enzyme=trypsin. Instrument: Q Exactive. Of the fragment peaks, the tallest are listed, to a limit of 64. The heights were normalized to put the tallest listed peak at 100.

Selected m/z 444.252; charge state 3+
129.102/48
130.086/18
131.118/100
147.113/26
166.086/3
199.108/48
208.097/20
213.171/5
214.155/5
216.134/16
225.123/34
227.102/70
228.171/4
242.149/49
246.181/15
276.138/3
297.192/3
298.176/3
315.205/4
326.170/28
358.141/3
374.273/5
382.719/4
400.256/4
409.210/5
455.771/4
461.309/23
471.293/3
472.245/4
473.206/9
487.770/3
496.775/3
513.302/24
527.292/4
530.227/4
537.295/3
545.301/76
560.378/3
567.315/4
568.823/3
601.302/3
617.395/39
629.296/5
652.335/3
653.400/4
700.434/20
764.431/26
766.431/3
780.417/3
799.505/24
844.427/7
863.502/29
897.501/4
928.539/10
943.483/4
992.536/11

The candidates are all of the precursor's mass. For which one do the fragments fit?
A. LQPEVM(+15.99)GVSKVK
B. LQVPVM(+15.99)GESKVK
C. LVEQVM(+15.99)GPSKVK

A - LQPEVM(+15.99)GVSKVK. Tally of matched b and y ions: 14 for A, 6 for B and 4 for C.

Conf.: 99%
Peak labels: 147.113: y(1); 246.181: y(2); 374.273: y(3); 461.309: y(4); 560.378: y(5); 617.395: y(6); 764.431: y(7); 382.719: y(7)^2; 863.502: y(8); 992.536: y(9); 496.775: y(9)^2; 545.301: y(10)^2; 242.149: b(2); 567.315: b(5); 129.102: y(1)-H2O; 130.086: y(1)-NH3; 228.171: y(2)-H2O; 700.434: y(7)-CH4SO; 799.505: y(8)-CH4SO; 928.539: y(9)-CH4SO; 487.770: y(9)-H2O^2; 513.302: y(10)-CH4SO^2; 225.123: b(2)-NH3; 214.155: a(2); 199.108: PE-CO internal; 216.134: SK internal; 227.102: PE internal; 297.192: VSK-H2O internal; 315.205: VSK internal; 326.170: PEV internal; 473.206: PEVM(+15.99) internal; 530.227: PEVM(+15.99)G internal; 629.296: PEVM(+15.99)GV internal